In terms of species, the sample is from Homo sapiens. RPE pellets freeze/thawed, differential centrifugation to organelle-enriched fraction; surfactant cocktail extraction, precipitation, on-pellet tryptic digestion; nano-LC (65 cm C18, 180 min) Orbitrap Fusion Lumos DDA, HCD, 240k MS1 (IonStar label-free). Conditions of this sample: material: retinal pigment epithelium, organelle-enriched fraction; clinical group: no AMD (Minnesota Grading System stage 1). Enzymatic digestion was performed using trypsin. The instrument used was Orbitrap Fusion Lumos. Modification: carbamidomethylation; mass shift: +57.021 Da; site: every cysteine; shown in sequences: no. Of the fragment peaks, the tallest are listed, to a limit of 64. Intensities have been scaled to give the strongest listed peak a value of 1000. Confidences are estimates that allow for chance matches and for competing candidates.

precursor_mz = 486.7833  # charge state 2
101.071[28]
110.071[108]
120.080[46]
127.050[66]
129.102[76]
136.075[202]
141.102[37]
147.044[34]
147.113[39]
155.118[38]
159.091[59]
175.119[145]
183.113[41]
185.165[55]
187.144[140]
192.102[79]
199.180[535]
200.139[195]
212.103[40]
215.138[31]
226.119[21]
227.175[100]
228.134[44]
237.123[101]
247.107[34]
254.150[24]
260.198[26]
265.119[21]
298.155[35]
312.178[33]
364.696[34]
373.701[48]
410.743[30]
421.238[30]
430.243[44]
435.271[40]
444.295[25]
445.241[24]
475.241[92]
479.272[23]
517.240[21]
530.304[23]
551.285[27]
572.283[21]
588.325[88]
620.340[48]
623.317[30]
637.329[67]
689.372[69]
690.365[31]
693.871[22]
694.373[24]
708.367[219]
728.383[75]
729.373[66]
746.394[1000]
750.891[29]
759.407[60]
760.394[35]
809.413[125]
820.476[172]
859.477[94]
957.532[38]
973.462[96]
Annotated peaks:
175.119,y(1) +R
312.178,y(2) +H
475.241,y(3) +Y
588.325,y(4) +L
689.372,y(5) +T
746.394,y(6) +G
373.701,y(6)(2+)
859.477,y(7) +I
430.243,y(7)(2+)
227.175,b(2) +LI
728.383,y(6)-H2O
729.373,y(6)-NH3
364.696,y(6)-H2O(2+)
421.238,y(7)-H2O(2+)
199.180,a(2)
187.144,internal-TL-CO
215.138,internal-TL
110.071,imm. H
136.075,imm. Y
Suggested sequence: LIGTLYHR, secure, 99%
Chemical formula: C45H73N13O11 | Error: -3.3 ppm | Share of listed intensity explained: 55% | Bond coverage: 7 of 7 | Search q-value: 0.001 | From protein: Serum paraoxonase/arylesterase 2 (PON2, Q15165) | Residues: 341-348 | Species: Homo sapiens | Precursor neutral mass: 971.552 Da | Cleavage: one end was not made by the enzyme | Order not shown by the fragments: none